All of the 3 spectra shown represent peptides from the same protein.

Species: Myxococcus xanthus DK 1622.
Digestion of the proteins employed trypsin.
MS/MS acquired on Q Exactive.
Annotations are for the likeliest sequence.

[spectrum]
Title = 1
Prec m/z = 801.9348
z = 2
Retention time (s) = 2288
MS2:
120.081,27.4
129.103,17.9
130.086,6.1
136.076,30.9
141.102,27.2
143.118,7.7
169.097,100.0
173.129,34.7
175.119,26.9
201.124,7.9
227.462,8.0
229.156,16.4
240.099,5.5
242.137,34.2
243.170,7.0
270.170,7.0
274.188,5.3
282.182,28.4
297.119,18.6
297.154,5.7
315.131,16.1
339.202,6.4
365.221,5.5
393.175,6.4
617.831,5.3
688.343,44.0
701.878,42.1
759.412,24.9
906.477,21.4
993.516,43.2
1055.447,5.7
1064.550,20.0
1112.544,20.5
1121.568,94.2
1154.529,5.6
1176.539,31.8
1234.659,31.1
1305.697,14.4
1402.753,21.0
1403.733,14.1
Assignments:
mz,ion
175.119,y1 +R
759.412,y6
906.477,y7 +F
993.516,y8 +S
1064.550,y9 +A
1121.568,y10 +G
1234.659,y11 +I
617.831,y11++
1305.697,y12 +A
1402.753,y13 +P
701.878,y13++
201.124,b2 +TV
173.129,a2
141.102,int PA-CO
169.097,int PA
282.182,int PAI
339.202,int PAIG
393.175,int ASFS
120.081,imm(F)
Proposed peptide: TVPAIGASFSQQQLR
Confidence: firm
Runners-up: none close

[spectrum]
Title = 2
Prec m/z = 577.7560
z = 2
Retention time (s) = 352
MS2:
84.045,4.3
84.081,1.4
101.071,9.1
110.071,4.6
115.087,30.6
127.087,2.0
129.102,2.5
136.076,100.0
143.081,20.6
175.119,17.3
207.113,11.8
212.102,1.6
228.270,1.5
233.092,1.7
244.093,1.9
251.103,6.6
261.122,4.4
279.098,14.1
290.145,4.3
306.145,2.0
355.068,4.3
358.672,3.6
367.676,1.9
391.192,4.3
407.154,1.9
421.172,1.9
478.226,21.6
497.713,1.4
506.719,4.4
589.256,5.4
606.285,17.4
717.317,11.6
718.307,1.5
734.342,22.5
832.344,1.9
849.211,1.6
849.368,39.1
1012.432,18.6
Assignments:
mz,ion
175.119,y1 +R
290.145,y2 +D
391.192,y3 +T
478.226,y4 +S
606.285,y5 +Q
734.342,y6 +Q
367.676,y6++
849.368,y7 +D
1012.432,y8 +Y
506.719,y8++
143.081,b2 +AA
306.145,b3 +Y
421.172,b4 +D
589.256,y5-NH3
717.317,y6-NH3
358.672,y6-H2O++
832.344,y7-NH3
497.713,y8-H2O++
115.087,a2
244.093,int DQ
251.103,int YD-CO
279.098,int YD
407.154,int YDQ
84.045,imm(Q-NH3)
101.071,imm(Q)
136.076,imm(Y)
Proposed peptide: AAYDQQSTDR
Confidence: firm
Runners-up: none close

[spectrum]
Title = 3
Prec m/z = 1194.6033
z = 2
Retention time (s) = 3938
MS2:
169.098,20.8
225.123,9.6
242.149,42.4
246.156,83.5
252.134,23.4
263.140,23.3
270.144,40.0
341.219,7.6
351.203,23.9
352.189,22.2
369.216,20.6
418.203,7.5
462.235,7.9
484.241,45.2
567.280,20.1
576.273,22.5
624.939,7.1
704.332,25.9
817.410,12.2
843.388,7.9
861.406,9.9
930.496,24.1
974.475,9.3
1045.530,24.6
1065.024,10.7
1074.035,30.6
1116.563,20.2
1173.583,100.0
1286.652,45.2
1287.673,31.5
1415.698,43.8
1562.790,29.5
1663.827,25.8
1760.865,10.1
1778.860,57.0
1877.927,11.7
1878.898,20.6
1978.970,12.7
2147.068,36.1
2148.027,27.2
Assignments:
mz,ion
246.156,y2 +AR
418.203,y4 +GD
576.273,y6 +SA
704.332,y7 +Q
817.410,y8 +I
930.496,y9 +L
1045.530,y10 +D
1116.563,y11 +A
1173.583,y12 +G
1286.652,y13 +L
1415.698,y14 +E
1562.790,y15 +F
1663.827,y16 +T
1778.860,y17 +D
1877.927,y18 +V
1978.970,y19 +T
2147.068,y21 +PA
1074.035,y21++
242.149,b2 +LQ
1760.865,y17-H2O
1065.024,y21-H2O++
225.123,b2-NH3
169.098,int PA
252.134,int PAT-H2O
270.144,int PAT
369.216,int PATV
484.241,int PATVD
Proposed peptide: LQPATVDTFELGADLIQSAGDAR
Confidence: firm
Runners-up: none close

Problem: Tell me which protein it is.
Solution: Transporter, outer membrane receptor (OMR) family (MXAN_4365, Q1D485).

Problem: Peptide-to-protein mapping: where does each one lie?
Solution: TVPAIGASFSQQQLR (261-275), AAYDQQSTDR (524-533), LQPATVDTFELGADLIQSAGDAR (731-753).

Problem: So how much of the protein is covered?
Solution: Coverage = 48/938 residues = 5%.